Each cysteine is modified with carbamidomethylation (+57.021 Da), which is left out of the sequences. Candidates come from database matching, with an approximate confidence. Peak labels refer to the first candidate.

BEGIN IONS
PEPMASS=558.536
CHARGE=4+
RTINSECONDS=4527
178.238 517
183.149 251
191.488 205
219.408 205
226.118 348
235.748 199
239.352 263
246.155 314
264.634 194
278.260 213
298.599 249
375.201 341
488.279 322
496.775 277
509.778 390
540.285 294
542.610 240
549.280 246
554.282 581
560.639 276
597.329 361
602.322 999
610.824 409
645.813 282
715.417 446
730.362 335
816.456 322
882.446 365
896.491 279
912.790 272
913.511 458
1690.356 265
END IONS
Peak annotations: 246.155 y2+ +AR | 375.201 y3+ +E | 488.279 y4+ +L | 602.322 y5+ +N | 715.417 y6+ +L | 816.456 y7+ +T | 913.511 y8+ +P | 896.491 y8-NH3+ | 882.446 b8-H3PO4+ | 610.824 b11-H3PO4++ | 554.282 prec-NH3++++ | 226.118 int(PQ)
Best hit: DGEKRNS(ph)LPQIPTLNLEAR
ID confidence: 90%
Other candidates: -
PTMs: phosphorylation on S7; Share of listed intensity explained: 48%; Bond coverage: 7 of 18; Protein: Protein-tyrosine kinase 2-beta (Ptk2b, Q9QVP9); Residues: 369-387; Species: Mus musculus; Order taken from the database: D1-I11, A18-R19

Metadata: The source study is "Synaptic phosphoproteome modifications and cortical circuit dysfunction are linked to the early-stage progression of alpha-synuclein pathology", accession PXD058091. The specimen is from Mus musculus. Sample details: strain: C57; material: sensorimotor cortex homogenate; treatment: monomeric alpha-synuclein (control); time: 3 months post-injection; extract: phosphopeptide enrichment (PolyMAC). The peptides result from digestion with trypsin. Fragment spectra were generated by HCD and measured on Orbitrap Fusion Lumos.